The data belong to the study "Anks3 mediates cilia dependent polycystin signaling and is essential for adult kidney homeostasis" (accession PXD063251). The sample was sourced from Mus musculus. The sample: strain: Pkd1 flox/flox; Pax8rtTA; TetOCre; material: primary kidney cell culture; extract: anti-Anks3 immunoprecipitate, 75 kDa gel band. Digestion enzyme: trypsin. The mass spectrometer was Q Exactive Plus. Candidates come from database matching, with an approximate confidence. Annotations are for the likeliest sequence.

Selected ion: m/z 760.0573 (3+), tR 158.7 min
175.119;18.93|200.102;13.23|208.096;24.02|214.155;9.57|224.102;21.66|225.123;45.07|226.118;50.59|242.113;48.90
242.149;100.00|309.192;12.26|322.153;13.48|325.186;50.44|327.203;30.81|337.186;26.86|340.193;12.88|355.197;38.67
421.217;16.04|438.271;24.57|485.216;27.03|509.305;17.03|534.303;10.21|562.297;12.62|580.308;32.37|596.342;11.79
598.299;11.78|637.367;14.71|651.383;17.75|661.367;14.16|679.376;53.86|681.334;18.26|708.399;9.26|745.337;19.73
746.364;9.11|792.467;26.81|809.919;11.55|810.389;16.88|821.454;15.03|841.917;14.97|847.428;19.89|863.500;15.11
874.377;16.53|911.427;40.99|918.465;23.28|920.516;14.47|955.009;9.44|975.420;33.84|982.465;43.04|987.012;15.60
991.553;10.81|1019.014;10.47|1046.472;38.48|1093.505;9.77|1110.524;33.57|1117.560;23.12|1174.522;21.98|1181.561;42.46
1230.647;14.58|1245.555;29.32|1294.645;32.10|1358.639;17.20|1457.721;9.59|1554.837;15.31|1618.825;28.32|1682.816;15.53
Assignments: 175.119 y1, 322.153 y2, 485.216 y3, 598.299 y4, 745.337 y5, 874.377 y6, 975.420 y7, 1046.472 y8, 1174.522 y9, 1245.555 y10, 1358.639 y11, 1457.721 y12, 1682.816 y14, 841.917 y14++, 1019.014 y18++, 242.149 b2, 596.342 b6, 821.454 b8, 920.516 b9, 421.217 y3-CH4SO, 534.303 y4-CH4SO, 681.334 y5-CH4SO, 911.427 y7-CH4SO, 982.465 y8-CH4SO, 1110.524 y9-CH4SO, 1181.561 y10-CH4SO, 1294.645 y11-CH4SO, 1618.825 y14-CH4SO, 809.919 y14-CH4SO++, 987.012 y18-CH4SO++, 225.123 b2-NH3, 214.155 a2, 224.102 internal-PGS-H2O, 242.113 internal-PGS, 325.186 internal-PQV, 355.197 internal-PGSL, 438.271 internal-LPQV, 509.305 internal-PQVLA, 580.308 internal-PGSLPQ, 637.367 internal-PQVLAQ
Match: LQPGSLPQVLAQATEM(+15.99)LYM(+15.99)R, 0.99
Formula: C99H164N26O31S2
Explained intensity: 69%
Cleavages seen: 14 of 19
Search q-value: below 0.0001
Neutral mass: 2277.150 Da
Order not fixed by the main ion series: L1-Q2, P3-L6, P7-Q8